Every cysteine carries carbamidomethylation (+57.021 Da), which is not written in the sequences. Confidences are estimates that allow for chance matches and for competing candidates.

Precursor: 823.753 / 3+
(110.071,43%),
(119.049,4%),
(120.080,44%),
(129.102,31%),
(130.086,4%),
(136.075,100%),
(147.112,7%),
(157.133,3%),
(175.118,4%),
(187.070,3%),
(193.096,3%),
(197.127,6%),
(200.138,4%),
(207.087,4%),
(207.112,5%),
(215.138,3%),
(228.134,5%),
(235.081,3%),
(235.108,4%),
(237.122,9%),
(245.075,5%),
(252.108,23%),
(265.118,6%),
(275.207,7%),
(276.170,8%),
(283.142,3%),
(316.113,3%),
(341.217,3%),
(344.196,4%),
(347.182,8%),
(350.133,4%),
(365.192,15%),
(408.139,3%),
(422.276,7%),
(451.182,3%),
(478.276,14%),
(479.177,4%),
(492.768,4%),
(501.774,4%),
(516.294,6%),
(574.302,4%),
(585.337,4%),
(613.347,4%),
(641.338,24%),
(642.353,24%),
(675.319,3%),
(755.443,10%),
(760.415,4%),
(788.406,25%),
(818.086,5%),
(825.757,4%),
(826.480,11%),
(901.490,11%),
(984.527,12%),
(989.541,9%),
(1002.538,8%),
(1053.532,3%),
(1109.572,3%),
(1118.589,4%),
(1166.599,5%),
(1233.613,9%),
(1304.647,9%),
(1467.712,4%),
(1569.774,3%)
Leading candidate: HNILYFLTYADEYAIGYFKK (prob. 99%)
Mods: none
Monoisotopic mass: 2468.2416 Da
Explained intensity: 92%
Protein match: Histone acetyltransferase KAT2A (KAT2A, Q92830)
Taxon: Homo sapiens
Peak identities: imm Y 136.08, imm F 120.08, imm H 110.07, y1-H2O 129.10, b6 788.41, y5 642.35, b5 641.34, b2 252.11, b3 365.19, b4 478.28, b8-H2O 984.53, y7 826.48, b7 901.49, y6 755.44, y10 1233.61, int. TY-CO 237.12, y8 989.54, y11 1304.65, int. FK 276.17, b8 1002.54, b3-H2O 347.18, y1 147.11, y2 275.21, y3 422.28, int. TY 265.12, int. LT-H2O 197.13, int. NI 228.13, int. DE 245.08, int. YA-CO 207.11, y19 2+ 1166.60, int. YADE 479.18, y9 1118.59, b8-H2O 2+ 492.77, y1-NH3 130.09, b8 2+ 501.77, int. YAD 350.13, a6 760.42, y12 1467.71, y4 585.34, int. YA 235.11, a5 613.35, b9-H2O 2+ 574.30, int. NI-CO 200.14, int. AD 187.07, int. LT 215.14, int. NIL 341.22, y18 2+ 1109.57, int. TYAD 451.18, int. DEY 408.14, int. ADE 316.11, b2-NH3 235.08

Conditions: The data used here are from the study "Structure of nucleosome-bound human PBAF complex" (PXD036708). Taxon: Homo sapiens. The sample: strain: Expi293F; material: purified recombinant PBAF complex bound to acetylated nucleosome; treatment: DSS cross-linking with ADP-BeF3. Proteins were proteolysed with trypsin. Setup: Q Exactive, HCD.